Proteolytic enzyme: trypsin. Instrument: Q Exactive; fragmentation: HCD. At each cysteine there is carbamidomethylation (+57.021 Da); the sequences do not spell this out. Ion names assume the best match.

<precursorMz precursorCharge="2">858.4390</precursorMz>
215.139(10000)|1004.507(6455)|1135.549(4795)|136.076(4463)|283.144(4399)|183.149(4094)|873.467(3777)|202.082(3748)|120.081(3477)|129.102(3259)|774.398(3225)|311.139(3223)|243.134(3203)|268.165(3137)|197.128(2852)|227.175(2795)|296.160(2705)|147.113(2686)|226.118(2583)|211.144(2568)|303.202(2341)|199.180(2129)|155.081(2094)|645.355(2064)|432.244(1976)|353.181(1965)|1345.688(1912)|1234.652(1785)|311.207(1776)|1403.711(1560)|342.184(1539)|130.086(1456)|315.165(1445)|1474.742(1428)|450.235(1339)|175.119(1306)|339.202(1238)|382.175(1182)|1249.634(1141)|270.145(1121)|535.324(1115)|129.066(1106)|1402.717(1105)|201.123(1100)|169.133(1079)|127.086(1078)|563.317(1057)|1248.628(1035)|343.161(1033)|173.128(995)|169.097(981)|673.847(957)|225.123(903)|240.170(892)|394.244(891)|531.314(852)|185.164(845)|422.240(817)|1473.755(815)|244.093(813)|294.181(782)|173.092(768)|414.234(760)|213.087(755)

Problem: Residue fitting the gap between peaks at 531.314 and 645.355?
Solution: Difference 114.041, in line with asparagine (N) (residue mass 114.043).

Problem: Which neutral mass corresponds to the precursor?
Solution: 1714.863 Da, where the mass equals 2 times (m/z − 1.00728).

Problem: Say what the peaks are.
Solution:
mz,ion
127.086,int GP-CO
129.066,int AG
129.102,y(1)-H2O
130.086,y(1)-NH3
147.113,y(1)
155.081,int GP
183.149,int PL-CO
211.144,int PL
215.139,a(2)
225.123,b(2)-H2O
226.118,int AGP
243.134,b(2)
244.093,int EN
268.165,int GPL
296.160,b(3)-H2O
303.202,y(3)
339.202,int IAGP
342.184,int PLM
343.161,int VEN
353.181,b(4)-H2O
414.234,y(4)-H2O
432.244,y(4)
450.235,b(5)-H2O
531.314,y(5)
563.317,b(6)-H2O
645.355,y(6)
774.398,y(7)
873.467,y(8)
1004.507,y(9)
1135.549,y(10)
1248.628,y(11)
1249.634,y(11) 13C
1345.688,y(12)
1402.717,y(13)
1403.711,y(13) 13C
1473.755,y(14)

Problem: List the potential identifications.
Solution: {"EIAGPLMMVENVEGVK": "99%"}